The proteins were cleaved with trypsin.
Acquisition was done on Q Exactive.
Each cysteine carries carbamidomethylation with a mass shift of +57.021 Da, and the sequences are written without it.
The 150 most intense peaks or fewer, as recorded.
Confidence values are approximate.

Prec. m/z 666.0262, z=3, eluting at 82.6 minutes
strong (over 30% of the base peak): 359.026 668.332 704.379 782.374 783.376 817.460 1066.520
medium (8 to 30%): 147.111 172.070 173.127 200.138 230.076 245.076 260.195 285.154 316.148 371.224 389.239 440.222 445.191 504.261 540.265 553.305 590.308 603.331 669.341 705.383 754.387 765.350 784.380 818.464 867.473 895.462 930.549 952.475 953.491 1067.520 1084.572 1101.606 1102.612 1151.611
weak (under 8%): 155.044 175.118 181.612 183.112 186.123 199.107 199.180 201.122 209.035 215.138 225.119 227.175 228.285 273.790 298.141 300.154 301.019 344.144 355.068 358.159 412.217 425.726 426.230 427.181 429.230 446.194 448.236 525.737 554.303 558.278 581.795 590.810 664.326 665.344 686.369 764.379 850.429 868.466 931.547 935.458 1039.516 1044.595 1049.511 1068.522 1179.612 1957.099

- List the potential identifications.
  RGPELDNIGNLLTVDEIK
Confidence: 99%

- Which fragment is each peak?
  y1 147.11 | y2 260.20 | y3 389.24 | y4 504.26 | y5 603.33 | y6 704.38 | y7 817.46 | y8 930.55 | y9 1044.60 | y10 1101.61 | b4 440.22 | b5 553.31 | b6 668.33 | b7 782.37 | b8 895.46 | b8^2+ 448.24 | b9 952.48 | b10 1066.52 | b11 1179.61 | b11^2+ 590.31 | y3-18 371.22 | y6-18 686.37 | y10-17 1084.57 | b7-17 765.35 | b9-17 935.46 | b10-17 1049.51 | b11-17^2+ 581.80 | a11 1151.61 | int. GN 172.07 | int. TV-28 173.13 | int. TV-18 183.11 | int. LL-28 199.18 | int. TV 201.12 | int. LT 215.14 | int. LL 227.18 | int. DN 230.08 | int. DE 245.08 | int. NIG 285.15 | int. TVD-18 298.14 | int. TVD 316.15 | int. VDE 344.14 | int. ELD 358.16 | int. LTVD 429.23 | int. TVDE 445.19 | int. TVDE 13C 446.19 | b5 13C 554.30 | b11^2+ 13C 590.81 | b6 13C 669.34 | y6 13C 705.38 | b7 13C 783.38 | b7 13C2 784.38 | y7 13C 818.46 | y8 13C 931.55 | b10 13C 1067.52 | b10 13C2 1068.52 | y10 13C 1102.61

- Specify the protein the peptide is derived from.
  Putative Monoheme cytochrome c (NITMOv2_0733, A0A0K2G8I5), residues 191 to 208.

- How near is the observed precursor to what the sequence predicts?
  The computed m/z is 666.0285; the error is therefore -3.5 ppm.

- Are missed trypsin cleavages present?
  1 missed: after R1.

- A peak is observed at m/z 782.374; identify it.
  The identity of the m/z 782.374 peak is b7: the first 7 residues (RGPELDN), charge 1+.